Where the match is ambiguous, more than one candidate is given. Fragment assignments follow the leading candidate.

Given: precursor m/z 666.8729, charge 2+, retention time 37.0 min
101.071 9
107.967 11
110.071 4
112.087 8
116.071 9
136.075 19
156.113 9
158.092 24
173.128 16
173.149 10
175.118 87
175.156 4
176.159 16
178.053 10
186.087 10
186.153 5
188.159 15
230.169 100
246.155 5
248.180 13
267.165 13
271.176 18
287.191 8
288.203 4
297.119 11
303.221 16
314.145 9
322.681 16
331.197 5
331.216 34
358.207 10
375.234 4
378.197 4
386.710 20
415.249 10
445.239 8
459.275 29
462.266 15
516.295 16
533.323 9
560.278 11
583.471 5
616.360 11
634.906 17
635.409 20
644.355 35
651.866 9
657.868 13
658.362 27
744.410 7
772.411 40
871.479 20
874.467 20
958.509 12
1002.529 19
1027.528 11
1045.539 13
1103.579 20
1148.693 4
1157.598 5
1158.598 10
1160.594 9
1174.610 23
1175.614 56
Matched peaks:
y1 +R 175.118
y2 +L 288.203
y3 +S 375.234
y4 +S 462.266
y8 874.467
y9 +Q 1002.529
b1 +(tmt)-T 331.216
b2 +Q 459.275
b3 +G 516.295
b4 +Q 644.355
b5 +Q 772.411
b6 +V 871.479
b7 +S 958.509
b8 +S 1045.539
y1-NH3 158.092
y2-NH3 271.176
y3-NH3 358.207
y4-NH3 445.239
b8-H2O 1027.528
a1 303.221
a4 616.360
precursor-H2O++ 657.868
precursor-NH3++ 658.362
internal-QG 186.087
internal-QGQ 314.145
Imm-Q 101.071
Imm-R-NH3 112.087
tag ion 230.169
Plausible peptides:
#1 (tmt)-TQGQQVSSLR, probability 0.99
Elemental formula: C52[13C]4H98N17[15N]O19 | Backbone bonds with an ion: 9 of 9 | Protein match: Enhancer of mRNA-decapping protein 3 (Edc3, Q8K2D3) | Position in protein: 388-397 | Organism: Mus musculus | Observed mass: 1331.731 Da

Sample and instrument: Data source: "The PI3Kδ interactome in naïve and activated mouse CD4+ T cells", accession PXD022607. organism=Mus musculus. Experimental condition: material: CD4+ T cell blasts; extract: streptavidin affinity purification; mixed: p110δ-AviTag vs control pull-down, unstimulated vs TCR-stimulated. The digesting enzyme was trypsin. Spectra were recorded on Q Exactive Plus using HCD fragmentation.